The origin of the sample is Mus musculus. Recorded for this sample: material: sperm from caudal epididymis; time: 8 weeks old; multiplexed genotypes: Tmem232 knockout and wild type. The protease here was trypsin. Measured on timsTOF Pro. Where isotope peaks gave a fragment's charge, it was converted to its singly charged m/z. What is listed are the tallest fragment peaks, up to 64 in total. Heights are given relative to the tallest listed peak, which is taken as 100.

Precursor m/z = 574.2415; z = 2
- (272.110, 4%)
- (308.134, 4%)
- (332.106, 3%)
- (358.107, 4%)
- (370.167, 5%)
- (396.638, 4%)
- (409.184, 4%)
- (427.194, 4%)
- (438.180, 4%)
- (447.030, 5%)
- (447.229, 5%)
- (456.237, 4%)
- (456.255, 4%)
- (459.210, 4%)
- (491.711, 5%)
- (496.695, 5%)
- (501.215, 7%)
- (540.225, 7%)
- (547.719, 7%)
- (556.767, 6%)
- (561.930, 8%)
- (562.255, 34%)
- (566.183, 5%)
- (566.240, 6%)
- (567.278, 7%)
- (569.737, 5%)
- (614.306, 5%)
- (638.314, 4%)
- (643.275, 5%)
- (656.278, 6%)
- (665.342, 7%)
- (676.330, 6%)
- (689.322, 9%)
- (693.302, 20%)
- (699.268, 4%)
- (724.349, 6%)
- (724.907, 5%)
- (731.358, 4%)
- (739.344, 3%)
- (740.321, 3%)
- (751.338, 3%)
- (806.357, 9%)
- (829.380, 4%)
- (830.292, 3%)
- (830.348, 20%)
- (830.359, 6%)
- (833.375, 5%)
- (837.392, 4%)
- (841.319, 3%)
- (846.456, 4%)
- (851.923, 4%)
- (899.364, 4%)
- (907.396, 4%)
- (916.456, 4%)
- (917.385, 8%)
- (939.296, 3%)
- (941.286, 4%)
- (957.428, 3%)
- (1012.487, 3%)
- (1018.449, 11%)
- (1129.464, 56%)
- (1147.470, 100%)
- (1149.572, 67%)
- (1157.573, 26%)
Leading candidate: ETSHMDGTNR 0.99
Mods: none
Formula: C43H70N16O19S
Calculated monoisotopic mass: 1146.4724 Da
Backbone bonds with an ion: 6 of 9
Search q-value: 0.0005
Protein match: Nidogen-1 (Nid1, P10493)
Protein positions: 1089-1098
Protein's organism: Mus musculus
Neutral mass: 1146.468 Da
Termini: one end was not made by the enzyme
Residues the ladder does not order: G7-R10
Ion assignments: y4 447.229 | y5 562.255 | y6 693.302 | y7 830.359 | y8 917.385 | y9 1018.449 | y8-H2O 899.364 | y9-NH3 2+ 501.215 | b8-H2O 841.319